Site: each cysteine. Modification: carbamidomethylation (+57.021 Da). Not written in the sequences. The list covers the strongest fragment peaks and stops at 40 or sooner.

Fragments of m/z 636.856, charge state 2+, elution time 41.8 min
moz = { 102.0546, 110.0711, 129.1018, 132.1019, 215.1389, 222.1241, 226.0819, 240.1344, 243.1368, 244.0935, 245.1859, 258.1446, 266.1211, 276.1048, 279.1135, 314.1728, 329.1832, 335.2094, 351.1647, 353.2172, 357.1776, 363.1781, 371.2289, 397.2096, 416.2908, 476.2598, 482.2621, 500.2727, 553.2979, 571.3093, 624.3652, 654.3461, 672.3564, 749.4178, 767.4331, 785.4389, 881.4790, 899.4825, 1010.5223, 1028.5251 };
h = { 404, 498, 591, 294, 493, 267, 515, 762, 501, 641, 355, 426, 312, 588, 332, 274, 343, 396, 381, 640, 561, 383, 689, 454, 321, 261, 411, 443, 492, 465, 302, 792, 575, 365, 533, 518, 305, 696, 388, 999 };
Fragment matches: y1 +L = 132.10, y2 +L = 245.19, b2 +EK = 258.14, b3 +L = 371.23, b4 +E = 500.27, b5 +A = 571.31, b6 +T = 672.36, b7 +I = 785.44, b8 +N = 899.48, b9 +E = 1028.53, b2-H2O = 240.13, b3-H2O = 353.22, b4-H2O = 482.26, b5-H2O = 553.30, b6-H2O = 654.35, b7-H2O = 767.43, b8-H2O = 881.48, b9-H2O = 1010.52, a1 = 102.05, TI internal = 215.14, NE-H2O internal = 226.08, NE internal = 244.09, LEA internal = 314.17, TIN internal = 329.18, INE internal = 357.18
Rank 1: EKLEATINELL
Conf.: high, 99%
Formula: C56H97N13O20; Monoisotopic mass: 1271.6973 Da; Bond coverage: 9 of 10; Taxon: Oryctolagus cuniculus; Order not shown by the fragments: E1-K2

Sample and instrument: Origin (species): Oryctolagus cuniculus cuniculus. The study asks whether 18 generations of selection for daily growth in a paternal rabbit line changed seminal traits, seminal plasma and sperm proteome, and fertility, comparing two groups re-derived from vitrified embryos. This dataset is the spectral library for spermatozoon membrane proteins, built from a pool of all membrane samples. Cleaved with trypsin. MS instrument: TripleTOF 5600.